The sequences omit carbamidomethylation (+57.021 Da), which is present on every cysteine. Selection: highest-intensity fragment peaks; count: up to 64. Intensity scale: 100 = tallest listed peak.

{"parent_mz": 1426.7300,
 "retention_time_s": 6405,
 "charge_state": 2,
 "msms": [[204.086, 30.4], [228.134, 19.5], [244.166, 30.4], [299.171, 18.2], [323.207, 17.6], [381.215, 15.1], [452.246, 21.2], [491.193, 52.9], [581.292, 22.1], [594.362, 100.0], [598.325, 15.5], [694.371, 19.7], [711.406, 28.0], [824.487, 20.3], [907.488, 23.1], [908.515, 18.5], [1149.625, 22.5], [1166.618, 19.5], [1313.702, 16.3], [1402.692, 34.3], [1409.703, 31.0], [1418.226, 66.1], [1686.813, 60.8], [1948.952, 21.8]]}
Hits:
1. QVAVAELLENVGQVNEHDGGAQPGPVPK, strong, 90%
Modifications: none
Error: -0.3 ppm
Share of listed intensity explained: 71%
Bonds covered: 10 of 27
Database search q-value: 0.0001
Species: Homo sapiens
Peak labels:
228.13,b2
244.17,y2
299.17,b3
381.22,b4-NH3
452.25,b5-NH3
581.29,b6-NH3
594.36,y6
598.33,b6
694.37,b7-NH3
711.41,b7
824.49,b8
907.49,y10
1149.63,b11-NH3
1402.69,y14
1418.23,p-NH3^2
1686.81,y17

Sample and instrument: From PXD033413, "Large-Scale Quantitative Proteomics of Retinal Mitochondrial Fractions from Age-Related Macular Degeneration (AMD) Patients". Taxonomy: Homo sapiens. Sample conditions: material: retinal pigment epithelium, organelle-enriched fraction; clinical group: early AMD (Minnesota Grading System stage 2). Proteins were digested with trypsin. Instrument for these spectra: Orbitrap Fusion Lumos.